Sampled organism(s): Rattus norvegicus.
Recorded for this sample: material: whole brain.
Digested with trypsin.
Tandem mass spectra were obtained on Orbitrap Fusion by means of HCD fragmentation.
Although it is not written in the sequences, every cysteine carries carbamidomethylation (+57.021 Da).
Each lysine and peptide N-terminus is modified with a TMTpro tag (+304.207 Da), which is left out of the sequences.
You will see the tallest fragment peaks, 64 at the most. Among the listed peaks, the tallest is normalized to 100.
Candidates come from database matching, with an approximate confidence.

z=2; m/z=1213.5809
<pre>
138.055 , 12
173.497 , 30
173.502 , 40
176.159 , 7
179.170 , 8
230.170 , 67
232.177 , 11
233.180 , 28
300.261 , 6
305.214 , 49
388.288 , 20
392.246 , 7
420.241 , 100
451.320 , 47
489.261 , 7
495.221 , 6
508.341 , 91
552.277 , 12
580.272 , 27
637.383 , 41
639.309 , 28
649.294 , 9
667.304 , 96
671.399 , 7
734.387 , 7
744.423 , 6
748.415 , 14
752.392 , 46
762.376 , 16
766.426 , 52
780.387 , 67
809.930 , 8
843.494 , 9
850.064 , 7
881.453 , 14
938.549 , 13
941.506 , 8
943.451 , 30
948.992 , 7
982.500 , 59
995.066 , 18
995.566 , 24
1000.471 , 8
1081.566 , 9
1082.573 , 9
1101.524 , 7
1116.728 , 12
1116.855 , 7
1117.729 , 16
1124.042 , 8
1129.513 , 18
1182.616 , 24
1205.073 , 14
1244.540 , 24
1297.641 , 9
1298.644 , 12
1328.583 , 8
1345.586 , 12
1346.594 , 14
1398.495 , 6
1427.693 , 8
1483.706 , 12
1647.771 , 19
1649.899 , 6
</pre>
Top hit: DCSIYGEDTVTDEEGK
Confidence in the match: very strong
PTMs: only the fixed ones
Calculated monoisotopic mass: 2425.1452 Da
Error: +0.8 ppm
Explained intensity: 69%
Backbone bonds with an ion: 15 of 15
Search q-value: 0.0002
From protein: Nodal modulator 1 (Nomo1, D3ZSA9)
Residues: 979-994
Neutral mass: 2425.147 Da
Order not fixed by the main ion series: none
Annotated peaks:
<pre>
138.055 , 12 <none>
173.497 , 30 <none>
173.502 , 40 <none>
176.159 , 7 <none>
179.170 , 8 <none>
230.170 , 67 <none>
232.177 , 11 <none>
233.180 , 28 <none>
300.261 , 6 <none>
305.214 , 49 <whole tag>
388.288 , 20 <none>
392.246 , 7 <a1+>
420.241 , 100 <b1+>
451.320 , 47 <y1+>
489.261 , 7 <none>
495.221 , 6 <none>
508.341 , 91 <y2+>
552.277 , 12 <a2+>
580.272 , 27 <b2+>
637.383 , 41 <y3+>
639.309 , 28 <a3+>
649.294 , 9 <b3-H2O+>
667.304 , 96 <b3+>
671.399 , 7 <none>
734.387 , 7 <none>
744.423 , 6 <none>
748.415 , 14 <y4-H2O+>
752.392 , 46 <a4+>
762.376 , 16 <b4-H2O+>
766.426 , 52 <y4+>
780.387 , 67 <b4+>
809.930 , 8 <none>
843.494 , 9 <none>
850.064 , 7 <none>
881.453 , 14 <y5+>
938.549 , 13 <none>
941.506 , 8 <none>
943.451 , 30 <b5+>
948.992 , 7 <none>
982.500 , 59 <y6+>
995.066 , 18 <none>
995.566 , 24 <none>
1000.471 , 8 <b6+>
1081.566 , 9 <y7+>
1082.573 , 9 <y7+ iso1>
1101.524 , 7 <a7+>
1116.728 , 12 <none>
1116.855 , 7 <none>
1117.729 , 16 <none>
1124.042 , 8 <none>
1129.513 , 18 <b7+>
1182.616 , 24 <y8+>
1205.073 , 14 <precursor-NH3++>
1244.540 , 24 <b8+>
1297.641 , 9 <y9+>
1298.644 , 12 <y9+ iso1>
1328.583 , 8 <none>
1345.586 , 12 <b9+>
1346.594 , 14 <b9+ iso1>
1398.495 , 6 <none>
1427.693 , 8 <none>
1483.706 , 12 <y11+>
1647.771 , 19 <none>
1649.899 , 6 <none>
</pre>